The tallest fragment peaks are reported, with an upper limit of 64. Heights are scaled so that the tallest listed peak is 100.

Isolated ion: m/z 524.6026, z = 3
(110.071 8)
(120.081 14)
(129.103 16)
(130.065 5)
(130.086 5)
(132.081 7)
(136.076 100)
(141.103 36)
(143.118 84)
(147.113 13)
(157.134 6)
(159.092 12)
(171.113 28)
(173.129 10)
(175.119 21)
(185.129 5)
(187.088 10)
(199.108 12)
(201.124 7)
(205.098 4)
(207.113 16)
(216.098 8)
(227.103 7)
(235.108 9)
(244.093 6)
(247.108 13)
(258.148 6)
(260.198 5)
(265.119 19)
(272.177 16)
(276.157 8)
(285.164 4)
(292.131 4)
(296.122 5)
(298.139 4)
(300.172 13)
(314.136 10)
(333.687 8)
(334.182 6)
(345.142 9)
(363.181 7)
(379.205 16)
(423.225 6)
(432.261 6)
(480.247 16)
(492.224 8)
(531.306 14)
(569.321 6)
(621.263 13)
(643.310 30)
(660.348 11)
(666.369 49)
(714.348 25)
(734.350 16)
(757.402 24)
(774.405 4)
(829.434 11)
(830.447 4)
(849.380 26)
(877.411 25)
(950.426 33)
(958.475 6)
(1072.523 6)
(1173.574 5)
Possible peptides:
* LWVTNEYPHSGLR (confidence 0.99)
Molecular formula: C72H106N20O20
Precursor error: -2.1 ppm
Cleavages seen: 9 of 12
Stretches of unproven order: L1-W2, S10-L12
Peak assignments: Imm-H (110.07); Imm-Y (136.08); Imm-W (159.09); y1 (175.12); int. SGL (258.15); a2 (272.18); y5-H2O 2+ (276.16); y5 2+ (285.16); b2 (300.17); y6 2+ (333.69); int. TNE (345.14); y4 (432.26); y5 (569.32); y6 (666.37); y7 (829.43); y8 (958.48); y9 (1072.52); y10 (1173.57)

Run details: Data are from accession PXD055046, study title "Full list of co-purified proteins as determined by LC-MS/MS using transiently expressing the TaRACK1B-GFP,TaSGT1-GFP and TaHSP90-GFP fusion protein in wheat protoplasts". Taxon: Triticum aestivum. GFP-tagged wheat proteins TaRACK1B, TaSGT1 and TaHSP90 were transiently expressed in wheat protoplasts and immunoprecipitated to identify their co-purifying interacting proteins by LC-MS/MS. Each run holds the pull-down of one bait protein. Experimental condition: material: protoplasts; genotype: transient expression of TaSGT1-GFP; treatment: bait TaSGT1-GFP; time: 16 h after transfection; extract: immunoprecipitation eluate. Protease: trypsin. Ion dissociation was performed by HCD.